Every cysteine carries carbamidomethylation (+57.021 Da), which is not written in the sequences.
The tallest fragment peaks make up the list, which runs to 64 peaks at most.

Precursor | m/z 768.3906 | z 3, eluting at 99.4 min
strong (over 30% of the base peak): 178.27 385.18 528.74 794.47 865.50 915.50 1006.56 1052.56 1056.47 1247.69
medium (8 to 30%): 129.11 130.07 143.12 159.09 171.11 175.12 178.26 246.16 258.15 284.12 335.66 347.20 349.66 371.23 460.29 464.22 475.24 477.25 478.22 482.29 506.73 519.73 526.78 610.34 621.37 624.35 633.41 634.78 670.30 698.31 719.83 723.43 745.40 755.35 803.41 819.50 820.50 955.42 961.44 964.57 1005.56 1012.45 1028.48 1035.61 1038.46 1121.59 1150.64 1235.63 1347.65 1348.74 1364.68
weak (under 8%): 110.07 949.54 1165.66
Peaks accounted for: 175.12: y1+; 482.29: y4+; 610.34: y5+; 723.43: y6+; 794.47: y7+; 865.50: y8+; 964.57: y9+; 1035.61: y10+; 1150.64: y11+; 1247.69: y12+; 624.35: y12++; 1348.74: y13+; 698.31: b6+; 349.66: b6++; 385.18: b7++; 955.42: b8+; 478.22: b8++; 1056.47: b9+; 528.74: b9++; 634.78: b11++; 670.30: b12++; 719.83: b13++; 755.35: b14++; 1038.46: b9-H2O+; 519.73: b9-H2O++; 1028.48: a9+; 143.12: int. AV-CO; 171.11: int. AV; 284.12: int. PDA; 110.07: imm H; 159.09: imm W
What it could be: {"MRGESHAWTPDAVAALQHAVR": "very strong"}
Monoisotopic mass: 2302.1389 Da; Mass error: +4.8 ppm; Backbone bonds with an ion: 13 of 20; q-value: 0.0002; Species: Rhizobium etli; Observed mass: 2302.150 Da
Likely co-fragmented peptide: SGLLLHGISAAAAQAR (2+, m/z 768.44): 246.16: y2+; 258.15: b3+; 371.23: b4+; 621.37: b6+; 745.40: y8+; 915.50: y10+; 1052.56: y11+; 1165.66: y12+

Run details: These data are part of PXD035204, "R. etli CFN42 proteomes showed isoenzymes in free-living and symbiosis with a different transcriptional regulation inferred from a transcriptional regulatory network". The sample was sourced from Rhizobium etli CFN 42. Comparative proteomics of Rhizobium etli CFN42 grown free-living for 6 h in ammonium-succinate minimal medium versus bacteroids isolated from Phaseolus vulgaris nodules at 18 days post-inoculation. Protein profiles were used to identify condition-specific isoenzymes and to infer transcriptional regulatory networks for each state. Experimental condition: strain: CFN42; material: bacteroids from root nodules; setting: symbiosis with Phaseolus vulgaris; time: 18 days post-inoculation. Digestion: trypsin. Mass spectrometer LTQ, fragmentation HCD.